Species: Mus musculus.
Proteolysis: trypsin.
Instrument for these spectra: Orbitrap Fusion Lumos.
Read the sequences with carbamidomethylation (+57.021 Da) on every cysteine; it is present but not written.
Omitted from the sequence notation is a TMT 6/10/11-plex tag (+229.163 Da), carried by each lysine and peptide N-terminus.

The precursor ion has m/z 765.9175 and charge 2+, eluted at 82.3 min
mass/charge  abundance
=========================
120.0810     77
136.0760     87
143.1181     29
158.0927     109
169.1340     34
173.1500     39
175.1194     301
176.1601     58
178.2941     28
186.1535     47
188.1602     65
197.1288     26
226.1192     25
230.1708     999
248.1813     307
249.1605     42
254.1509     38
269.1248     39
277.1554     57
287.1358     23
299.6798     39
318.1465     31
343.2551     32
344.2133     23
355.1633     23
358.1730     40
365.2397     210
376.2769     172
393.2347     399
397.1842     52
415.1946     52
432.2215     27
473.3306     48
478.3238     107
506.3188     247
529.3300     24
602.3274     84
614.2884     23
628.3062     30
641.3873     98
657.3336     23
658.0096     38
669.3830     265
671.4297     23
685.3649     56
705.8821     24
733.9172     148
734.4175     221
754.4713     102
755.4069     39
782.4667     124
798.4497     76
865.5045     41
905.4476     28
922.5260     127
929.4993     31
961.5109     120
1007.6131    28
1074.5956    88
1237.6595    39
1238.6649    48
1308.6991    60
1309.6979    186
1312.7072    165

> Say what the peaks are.
175.1194: y1 +R
432.2215: y3 +QE
602.3274: y5 +GI
393.2347: b1 +Y
506.3188: b2 +I
669.3830: b3 +Y
782.4667: b4 +I
929.4993: b5 +M[Oxidation]
158.0927: y1-NH3
287.1358: y2-NH3
415.1946: y3-NH3
685.3649: y6-CH4SO
798.4497: y7-CH4SO
961.5109: y8-CH4SO
1074.5956: y9-CH4SO
865.5045: b5-CH4SO
922.5260: b6-CH4SO
365.2397: a1
478.3238: a2
641.3873: a3
754.4713: a4
733.9172: prec-CH4SO++
318.1465: int IM[Oxidation]G
136.0760: Imm-Y
230.1708: tag ion
734.4175: prec-CH4SO++ iso1

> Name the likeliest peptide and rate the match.
YIYIM[Oxidation]GIQER - 99%

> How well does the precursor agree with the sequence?
The calculated m/z comes out at 765.9130, for an error of +5.8 ppm.

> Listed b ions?
b1, b2, b3, b4 and b5.

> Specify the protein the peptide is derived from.
NAD-dependent malic enzyme, mitochondrial (Me2, Q99KE1), residues 82 to 91.

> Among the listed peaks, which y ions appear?
y1, y3 and y5.